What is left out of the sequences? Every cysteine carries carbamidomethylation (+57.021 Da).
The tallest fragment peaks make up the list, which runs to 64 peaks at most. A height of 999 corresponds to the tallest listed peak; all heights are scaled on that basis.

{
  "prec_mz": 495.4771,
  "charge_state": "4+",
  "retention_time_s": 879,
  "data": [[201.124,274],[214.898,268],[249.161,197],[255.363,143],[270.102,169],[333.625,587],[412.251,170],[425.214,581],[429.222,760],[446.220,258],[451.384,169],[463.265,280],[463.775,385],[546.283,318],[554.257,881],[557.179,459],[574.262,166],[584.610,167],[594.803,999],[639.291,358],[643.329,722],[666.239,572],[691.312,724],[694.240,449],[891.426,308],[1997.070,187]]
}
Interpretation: SGDHCHPPSIK[+72.0211]HESYR, medium
Neutral mass: 1977.879 Da
Identified fragments: 201.124 = int SI, 425.214 = y3, 429.222 = y10+++, 446.220 = y6++, 546.283 = y8++, 554.257 = y4, 557.179 = b5, 594.803 = y9++, 643.329 = y10++, 666.239 = a6, 691.312 = y5, 694.240 = b6, 891.426 = y6

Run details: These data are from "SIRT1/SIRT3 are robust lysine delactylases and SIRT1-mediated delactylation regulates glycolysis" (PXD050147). Sample origin: Homo sapiens. The study asks whether the sirtuins SIRT1 and SIRT3 remove lysine lactylation (Kla) and which proteins they target. Proteins from wild-type, SIRT1 knockout and SIRT3 knockout HepG2 cells were digested, and lactylated or acetylated peptides were enriched with pan-specific antibodies and quantified. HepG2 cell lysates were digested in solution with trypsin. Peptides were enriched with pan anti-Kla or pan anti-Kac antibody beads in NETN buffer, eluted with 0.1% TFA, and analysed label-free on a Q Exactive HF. The sample: strain: HepG2; material: cells; health: hepatoblastoma; genotype: SIRT1 knockout; extract: lysine lactylation peptide enrichment (pan anti-Kla). Proteolytic enzyme: trypsin. Note that the data were acquired on Q Exactive HF with HCD fragmentation.